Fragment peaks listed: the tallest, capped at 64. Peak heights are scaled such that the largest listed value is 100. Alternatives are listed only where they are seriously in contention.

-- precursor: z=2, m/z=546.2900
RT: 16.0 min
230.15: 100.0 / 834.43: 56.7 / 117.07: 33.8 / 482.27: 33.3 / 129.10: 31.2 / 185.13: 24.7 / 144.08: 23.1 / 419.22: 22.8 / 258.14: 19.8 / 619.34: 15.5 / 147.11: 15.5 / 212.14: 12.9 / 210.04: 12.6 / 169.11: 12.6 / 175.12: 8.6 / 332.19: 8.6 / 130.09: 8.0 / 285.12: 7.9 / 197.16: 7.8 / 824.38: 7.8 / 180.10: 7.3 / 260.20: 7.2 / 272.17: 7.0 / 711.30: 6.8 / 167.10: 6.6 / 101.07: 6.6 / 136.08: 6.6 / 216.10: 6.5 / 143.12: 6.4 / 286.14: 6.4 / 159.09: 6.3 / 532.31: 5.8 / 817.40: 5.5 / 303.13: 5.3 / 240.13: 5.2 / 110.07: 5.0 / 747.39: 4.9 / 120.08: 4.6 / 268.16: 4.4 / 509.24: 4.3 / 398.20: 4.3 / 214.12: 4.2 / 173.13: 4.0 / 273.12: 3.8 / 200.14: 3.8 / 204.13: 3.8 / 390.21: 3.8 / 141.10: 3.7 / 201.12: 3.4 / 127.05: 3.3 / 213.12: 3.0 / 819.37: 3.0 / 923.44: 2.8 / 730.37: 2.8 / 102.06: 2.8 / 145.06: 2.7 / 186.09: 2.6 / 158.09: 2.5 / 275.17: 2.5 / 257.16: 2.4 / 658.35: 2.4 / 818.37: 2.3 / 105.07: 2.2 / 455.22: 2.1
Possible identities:
1) (cam)-SISQSISGQK [very likely]
PTMs: carbamidomethylation on the N-terminus
Precursor mass error: +3.3 ppm
Share of listed intensity explained: 54%
Cleavages seen: 9 of 9
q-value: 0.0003
From protein: Transcriptional repressor p66-beta (GATAD2B, Q8WXI9)
Residues: 584-593
Species: Homo sapiens
Observed mass: 1090.565 Da
Peak annotations: 101.07 immonium Q | 117.07 a1 | 130.09 y1-NH3 | 145.06 b1 | 147.11 y1 | 158.09 int. GQ-CO | 173.13 int. IS-CO | 186.09 int. GQ | 201.12 int. IS | 216.10 int. SQ | 230.15 a2 | 240.13 b2-H2O | 257.16 y2-H2O | 258.14 b2 | 273.12 int. SGQ | 275.17 y2 | 285.12 int. SQS-H2O | 303.13 int. SQS | 332.19 y3 | 419.22 y4 | 455.22 b4-H2O | 532.31 y5 | 619.34 y6 | 730.37 y7-NH3 | 747.39 y7 | 817.40 b8 | 834.43 y8

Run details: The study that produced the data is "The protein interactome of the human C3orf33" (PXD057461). Material from Homo sapiens was analysed. Conditions of this sample: strain: U2OS; material: cells; genotype: stable expression of 3xFlag-tagged C3orf33; treatment: anti-Flag affinity purification; medium: DMEM high glucose with 10% FBS; extract: anti-Flag bead eluate (3xFlag peptide competition). Digest: trypsin. The mass spectrometer was Q Exactive.